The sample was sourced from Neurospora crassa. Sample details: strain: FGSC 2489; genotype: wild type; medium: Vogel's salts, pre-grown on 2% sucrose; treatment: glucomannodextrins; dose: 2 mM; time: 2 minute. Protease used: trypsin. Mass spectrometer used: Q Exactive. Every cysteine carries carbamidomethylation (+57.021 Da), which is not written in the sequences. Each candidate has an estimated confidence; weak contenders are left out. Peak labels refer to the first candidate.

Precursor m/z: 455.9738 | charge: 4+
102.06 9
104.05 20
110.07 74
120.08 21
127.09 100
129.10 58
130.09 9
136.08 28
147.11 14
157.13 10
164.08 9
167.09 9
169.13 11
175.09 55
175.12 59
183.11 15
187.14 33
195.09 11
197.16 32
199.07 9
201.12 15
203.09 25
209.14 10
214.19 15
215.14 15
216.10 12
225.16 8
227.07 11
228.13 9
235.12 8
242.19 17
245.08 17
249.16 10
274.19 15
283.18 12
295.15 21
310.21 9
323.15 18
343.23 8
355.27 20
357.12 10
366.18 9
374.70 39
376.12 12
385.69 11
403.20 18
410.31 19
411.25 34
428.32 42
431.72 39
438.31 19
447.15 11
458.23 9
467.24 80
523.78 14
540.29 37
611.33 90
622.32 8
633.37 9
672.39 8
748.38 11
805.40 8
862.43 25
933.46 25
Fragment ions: 102.06 imm E, 104.05 imm M, 110.07 imm H, 167.09 int GH-CO, 175.09 a2, 175.12 y1, 187.14 int TL-CO, 195.09 int GH, 203.09 b2, 215.14 int TL, 216.10 int NT, 227.07 int ED-H2O, 228.13 int LN, 245.08 int ED, 274.19 y2, 323.15 int AGGH, 366.18 y6-NH3++, 374.70 y6++, 376.12 int MED, 403.20 y7++, 411.25 y3, 431.72 y8++, 447.15 b4, 458.23 y9-H2O++, 467.24 y9++, 523.78 y10++, 540.29 y4, 611.33 y5, 622.32 y12-H2O++, 748.38 y6, 805.40 y7, 862.43 y8, 933.46 y9
ID: AMEDLNTLAGGHAEHVR [near certain, 99%]
Error: +1.4 ppm
Explained intensity: 60%
Cleavages seen: 12 of 16
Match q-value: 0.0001
Source protein: PH domain-containing protein (NCU03886, Q7RZE1)
Location: 234-250
Taxon: Neurospora crassa
Precursor neutral mass: 1819.866 Da